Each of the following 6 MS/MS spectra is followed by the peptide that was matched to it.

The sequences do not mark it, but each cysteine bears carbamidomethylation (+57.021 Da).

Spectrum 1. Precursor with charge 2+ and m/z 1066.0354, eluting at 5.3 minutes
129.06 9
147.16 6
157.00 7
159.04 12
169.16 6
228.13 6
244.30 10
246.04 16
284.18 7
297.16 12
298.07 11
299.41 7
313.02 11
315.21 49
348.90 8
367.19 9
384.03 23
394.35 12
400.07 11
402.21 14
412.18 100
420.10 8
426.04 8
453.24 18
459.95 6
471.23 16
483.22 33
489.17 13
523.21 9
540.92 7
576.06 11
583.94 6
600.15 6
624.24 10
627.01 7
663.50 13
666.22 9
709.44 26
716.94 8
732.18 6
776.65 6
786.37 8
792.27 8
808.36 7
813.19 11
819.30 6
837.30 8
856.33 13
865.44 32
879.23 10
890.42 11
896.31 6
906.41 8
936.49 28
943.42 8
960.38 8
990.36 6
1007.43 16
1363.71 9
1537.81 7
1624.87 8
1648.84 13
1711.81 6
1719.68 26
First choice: TGSSSSSSSSAVVAARPEAPPAK
Confidence: 99%
Runners-up: none found
Residues the ladder does not order: T1-G2, S10-A14, P17-E18, P21-A22
Fragment matches:
147.16: y1
315.21: y3
412.18: y4
483.22: y5
709.44: y7
865.44: y8
936.49: y9
1363.71: y14
1537.81: y16
1624.87: y17
813.19: y17^2+
1711.81: y18
856.33: y18^2+
943.42: y20^2+
159.04: b2
246.04: b3
420.10: b5
1648.84: b18
1719.68: b19
129.06: y1-18
297.16: y3-18
990.36: y10-17
716.94: y15-18^2+
228.13: b3-18
402.21: b5-18
489.17: b6-18
576.06: b7-18
837.30: b10-18
1007.43: y10 or b12-18

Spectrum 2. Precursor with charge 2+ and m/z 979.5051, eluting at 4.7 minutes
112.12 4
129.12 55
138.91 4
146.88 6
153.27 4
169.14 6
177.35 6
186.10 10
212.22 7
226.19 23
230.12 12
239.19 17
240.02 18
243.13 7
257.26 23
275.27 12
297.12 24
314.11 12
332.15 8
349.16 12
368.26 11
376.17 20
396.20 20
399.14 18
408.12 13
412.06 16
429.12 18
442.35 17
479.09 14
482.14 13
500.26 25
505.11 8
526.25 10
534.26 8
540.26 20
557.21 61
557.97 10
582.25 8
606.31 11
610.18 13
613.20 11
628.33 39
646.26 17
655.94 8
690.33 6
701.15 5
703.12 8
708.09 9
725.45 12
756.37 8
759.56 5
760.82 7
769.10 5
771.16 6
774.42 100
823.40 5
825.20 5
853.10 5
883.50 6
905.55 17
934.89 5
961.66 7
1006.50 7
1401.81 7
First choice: KQNADPQAVTMPATETKK
Confidence: 99%
Runners-up: none found
Residues the ladder does not order: K1-A4, P6-V9, P12-A13
Fragment matches:
275.27: y2
376.17: y3
505.11: y4
606.31: y5
774.42: y7
905.55: y8
1006.50: y9
1401.81: y13
442.35: b4
557.21: b5
129.12: y1-18
756.37: y7-18
239.19: b2-18
240.02: b2-17
540.26: b5-17
257.26: b2 or y2-18

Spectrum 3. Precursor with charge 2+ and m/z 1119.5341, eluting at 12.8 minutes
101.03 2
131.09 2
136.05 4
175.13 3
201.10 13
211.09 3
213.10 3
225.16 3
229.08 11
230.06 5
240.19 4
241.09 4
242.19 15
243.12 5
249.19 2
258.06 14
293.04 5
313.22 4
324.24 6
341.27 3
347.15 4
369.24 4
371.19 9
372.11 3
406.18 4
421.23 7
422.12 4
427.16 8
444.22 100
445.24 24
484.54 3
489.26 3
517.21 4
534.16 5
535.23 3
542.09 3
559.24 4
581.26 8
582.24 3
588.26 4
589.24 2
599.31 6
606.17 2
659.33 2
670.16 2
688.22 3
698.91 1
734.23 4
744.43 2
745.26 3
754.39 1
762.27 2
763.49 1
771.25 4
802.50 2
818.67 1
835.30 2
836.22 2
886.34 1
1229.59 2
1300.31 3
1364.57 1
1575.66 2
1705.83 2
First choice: EVLQEYIAGADTIM[Oxidation]EDPATR
Confidence: 90%
Runners-up: none found
Residues the ladder does not order: E1-V2, L3-E5, I7-I13, A18-T19
Fragment matches:
175.13: y1
347.15: y3
444.22: y4
559.24: y5
688.22: y6
835.30: y7
229.08: b2
599.31: b5
762.27: b6
258.06: y2-18
427.16: y4-17
542.09: y5-17
670.16: y6-18
211.09: b2-18
324.24: b3-18
581.26: b5-18
745.26: b6-17
201.10: a2
734.23: a6
136.05: Y immonium
445.24: y4 M+1

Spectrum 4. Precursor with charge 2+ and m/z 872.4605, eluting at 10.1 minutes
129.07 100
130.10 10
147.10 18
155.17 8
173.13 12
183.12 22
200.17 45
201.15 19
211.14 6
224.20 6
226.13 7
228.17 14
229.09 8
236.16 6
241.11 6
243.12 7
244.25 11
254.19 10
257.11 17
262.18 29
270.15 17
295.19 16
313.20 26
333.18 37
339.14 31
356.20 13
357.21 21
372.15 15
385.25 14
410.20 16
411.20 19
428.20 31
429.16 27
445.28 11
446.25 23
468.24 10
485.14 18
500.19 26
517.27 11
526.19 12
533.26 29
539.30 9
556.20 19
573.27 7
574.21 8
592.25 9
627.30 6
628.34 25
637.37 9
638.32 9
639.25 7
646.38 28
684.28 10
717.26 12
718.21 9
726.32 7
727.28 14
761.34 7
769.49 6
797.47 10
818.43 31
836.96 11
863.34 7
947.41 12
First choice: AKLDGAQLEGDLSLADK
Confidence: 99%
Runners-up: none found
Residues the ladder does not order: none
Fragment matches:
147.10: y1
262.18: y2
333.18: y3
446.25: y4
533.26: y5
646.38: y6
761.34: y7
818.43: y8
947.41: y9
836.96: y16^2+
200.17: b2
313.20: b3
428.20: b4
485.14: b5
556.20: b6
684.28: b7
797.47: b8
129.07: y1-18
628.34: y6-18
183.12: b2-17
295.19: b3-18
410.20: b4-18
411.20: b4-17
468.24: b5-17
539.30: b6-17
769.49: a8
863.34: prec-18^2+

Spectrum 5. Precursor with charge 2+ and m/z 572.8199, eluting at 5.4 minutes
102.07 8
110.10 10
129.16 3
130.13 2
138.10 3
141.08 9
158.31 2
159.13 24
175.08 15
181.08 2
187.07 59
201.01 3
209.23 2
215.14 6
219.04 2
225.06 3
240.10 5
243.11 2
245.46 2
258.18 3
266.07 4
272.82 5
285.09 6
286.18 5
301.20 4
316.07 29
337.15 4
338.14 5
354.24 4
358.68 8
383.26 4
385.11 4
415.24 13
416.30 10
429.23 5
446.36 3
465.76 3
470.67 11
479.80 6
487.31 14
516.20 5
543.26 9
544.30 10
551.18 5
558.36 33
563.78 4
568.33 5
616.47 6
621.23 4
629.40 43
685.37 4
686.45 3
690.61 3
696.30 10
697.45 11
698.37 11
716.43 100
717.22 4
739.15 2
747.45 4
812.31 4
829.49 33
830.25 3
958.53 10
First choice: GEELSAAAIKR
Confidence: 99%
Runners-up: none found
Residues the ladder does not order: I9-K10
Fragment matches:
175.08: y1
416.30: y3
487.31: y4
558.36: y5
629.40: y6
716.43: y7
358.68: y7^2+
829.49: y8
415.24: y8^2+
958.53: y9
479.80: y9^2+
544.30: y10^2+
187.07: b2
316.07: b3
429.23: b4
516.20: b5
698.37: y7-18
159.13: a2
563.78: prec-18^2+

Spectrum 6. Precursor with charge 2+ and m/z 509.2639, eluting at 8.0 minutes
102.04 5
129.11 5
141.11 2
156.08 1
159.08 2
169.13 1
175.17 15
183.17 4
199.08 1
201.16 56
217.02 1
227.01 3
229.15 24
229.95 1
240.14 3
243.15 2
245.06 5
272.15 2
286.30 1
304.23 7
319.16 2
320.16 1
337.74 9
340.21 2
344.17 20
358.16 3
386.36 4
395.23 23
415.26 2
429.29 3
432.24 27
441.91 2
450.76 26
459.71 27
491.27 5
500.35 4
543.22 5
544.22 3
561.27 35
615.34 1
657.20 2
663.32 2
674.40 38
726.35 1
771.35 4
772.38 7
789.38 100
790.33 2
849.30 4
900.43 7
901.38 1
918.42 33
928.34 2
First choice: VEDLEKER
Confidence: 99%
Runners-up: none found
Residues the ladder does not order: none
Fragment matches:
175.17: y1
304.23: y2
432.24: y3
561.27: y4
674.40: y5
337.74: y5^2+
789.38: y6
395.23: y6^2+
918.42: y7
459.71: y7^2+
229.15: b2
344.17: b3
415.26: y3-17
543.22: y4-18
771.35: y6-18
772.38: y6-17
900.43: y7-18
450.76: y7-18^2+
201.16: a2
429.29: a4
500.35: prec-18^2+
790.33: y6 M+1

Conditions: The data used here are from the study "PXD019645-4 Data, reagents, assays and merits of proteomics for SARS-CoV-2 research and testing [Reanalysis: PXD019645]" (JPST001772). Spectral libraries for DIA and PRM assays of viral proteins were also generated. Enzyme used for proteolysis: trypsin. MS instrument: Orbitrap Fusion Lumos. MS2 resolution: low (0.5 m/z tolerance).